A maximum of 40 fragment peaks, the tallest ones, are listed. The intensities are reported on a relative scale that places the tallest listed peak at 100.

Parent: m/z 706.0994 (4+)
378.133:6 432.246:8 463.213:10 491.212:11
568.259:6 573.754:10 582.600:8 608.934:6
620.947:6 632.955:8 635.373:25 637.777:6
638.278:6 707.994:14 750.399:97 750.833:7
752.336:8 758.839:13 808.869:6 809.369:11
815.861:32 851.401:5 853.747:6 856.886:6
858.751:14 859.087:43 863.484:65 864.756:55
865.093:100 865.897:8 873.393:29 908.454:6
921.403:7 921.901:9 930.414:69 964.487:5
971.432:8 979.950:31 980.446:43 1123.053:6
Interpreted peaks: 635.37: y5, 750.40: y6, 863.48: y7, 432.25: y7++, 964.49: y16++, 864.76: y22+++, 752.34: b13++, 808.87: b14++, 873.39: b15++, 582.60: b15+++, 930.41: b16++, 979.95: b17++, 921.40: b16-H2O++, 921.90: b16-NH3++, 971.43: b17-NH3++, 491.21: internal LDFD, 809.37: b14++ 13C, 865.09: y22+++ 13C, 980.45: b17++ 13C
Assignment: TQPNHNTTTQDHQLENVLDFDIIK, 0.90
Chemical formula: C121H189N35O43; Calculated monoisotopic mass: 2820.3678 Da; Precursor error: +0.2 ppm; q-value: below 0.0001; Order not fixed by the main ion series: T1-Q2, P3-T8, T9-Q13, F20-K24

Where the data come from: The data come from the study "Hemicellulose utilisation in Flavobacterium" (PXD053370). Sample source (organism): Flavobacterium sp. F52. Conditions of this sample: strain: DSM2064 (UW101); material: whole cells; medium: minimal A medium with xyloglucan. The digestion used trypsin. Which instrument? Orbitrap Fusion.